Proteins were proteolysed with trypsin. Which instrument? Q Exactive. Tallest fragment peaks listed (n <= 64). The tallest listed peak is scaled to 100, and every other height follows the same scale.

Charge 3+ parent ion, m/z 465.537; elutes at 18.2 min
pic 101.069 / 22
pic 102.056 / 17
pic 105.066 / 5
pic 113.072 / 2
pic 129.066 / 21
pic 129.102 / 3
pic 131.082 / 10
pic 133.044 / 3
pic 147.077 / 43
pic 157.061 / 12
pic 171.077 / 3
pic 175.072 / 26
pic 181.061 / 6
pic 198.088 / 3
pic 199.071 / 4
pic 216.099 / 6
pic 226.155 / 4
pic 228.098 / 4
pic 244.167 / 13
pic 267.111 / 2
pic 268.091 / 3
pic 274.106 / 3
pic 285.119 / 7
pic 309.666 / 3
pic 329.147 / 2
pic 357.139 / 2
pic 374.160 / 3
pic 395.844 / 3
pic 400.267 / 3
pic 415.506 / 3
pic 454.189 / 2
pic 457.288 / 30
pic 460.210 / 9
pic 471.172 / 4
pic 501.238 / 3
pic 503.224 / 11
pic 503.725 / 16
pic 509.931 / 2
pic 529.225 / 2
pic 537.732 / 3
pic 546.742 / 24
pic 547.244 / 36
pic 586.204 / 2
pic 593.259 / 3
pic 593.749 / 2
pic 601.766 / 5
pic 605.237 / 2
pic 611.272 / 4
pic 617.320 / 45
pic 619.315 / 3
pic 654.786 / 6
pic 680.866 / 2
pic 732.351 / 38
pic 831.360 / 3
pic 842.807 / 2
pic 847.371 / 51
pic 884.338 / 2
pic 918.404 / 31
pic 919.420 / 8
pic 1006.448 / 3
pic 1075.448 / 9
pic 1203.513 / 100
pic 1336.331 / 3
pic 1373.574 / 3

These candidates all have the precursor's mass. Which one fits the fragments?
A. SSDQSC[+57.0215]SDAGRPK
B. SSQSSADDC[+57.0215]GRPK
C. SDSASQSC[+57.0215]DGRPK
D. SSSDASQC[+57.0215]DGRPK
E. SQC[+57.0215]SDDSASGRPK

Best fit: B

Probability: 99%
Interpreted peaks:
* 129.102 = y1-H2O
* 133.044 = immonium C(cam)
* 147.077 = a2
* 157.061 = b2-H2O
* 175.072 = b2
* 198.088 = int SQ-H2O
* 216.099 = int SQ
* 226.155 = y2-H2O
* 244.167 = y2
* 274.106 = int SAD
* 285.119 = b3-H2O
* 374.160 = int C[+57.0215]GR
* 400.267 = y3
* 457.288 = y4
* 503.224 = y9++
* 537.732 = y10-H2O++
* 546.742 = y10++
* 601.766 = y11-H2O++
* 617.320 = y5
* 732.351 = y6
* 847.371 = y7
* 918.404 = y8
* 1075.448 = y10-NH3
* 1203.513 = y11-NH3